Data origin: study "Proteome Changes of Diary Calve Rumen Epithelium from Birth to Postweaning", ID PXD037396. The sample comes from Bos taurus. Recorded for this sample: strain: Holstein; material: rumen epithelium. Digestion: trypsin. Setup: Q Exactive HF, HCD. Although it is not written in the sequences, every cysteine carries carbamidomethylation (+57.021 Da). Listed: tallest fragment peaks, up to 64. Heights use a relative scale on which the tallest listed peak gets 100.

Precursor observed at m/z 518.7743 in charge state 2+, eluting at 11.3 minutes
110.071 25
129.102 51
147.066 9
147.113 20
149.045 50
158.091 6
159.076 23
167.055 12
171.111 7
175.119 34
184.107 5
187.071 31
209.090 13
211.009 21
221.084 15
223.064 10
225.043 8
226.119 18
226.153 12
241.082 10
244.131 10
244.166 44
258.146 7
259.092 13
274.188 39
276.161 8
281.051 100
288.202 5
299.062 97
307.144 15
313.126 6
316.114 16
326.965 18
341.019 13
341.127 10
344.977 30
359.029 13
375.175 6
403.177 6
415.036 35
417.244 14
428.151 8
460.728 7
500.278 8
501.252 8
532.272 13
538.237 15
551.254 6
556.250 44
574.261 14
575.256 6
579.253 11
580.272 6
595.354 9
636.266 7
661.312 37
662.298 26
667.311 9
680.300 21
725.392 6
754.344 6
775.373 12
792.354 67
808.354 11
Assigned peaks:
immonium H	110.071
y1-H2O+	129.102
y1+	147.113
y2-H2O+	226.153
y2+	244.166
a5+	551.254
b5+	579.253
y5+	595.354
b6+	680.300
b7-H2O+	775.373
Call: [-17.0265]-QTTQHTLPK - probable
PTMs: cyclisation to pyroglutamate on the N-terminus
Formula: C45H73N13O15
Matched intensity: 17%
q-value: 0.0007
Source protein: NADP-retinol dehydrogenase (RDH11, A0AAA9T8I6)
Organism: Bos taurus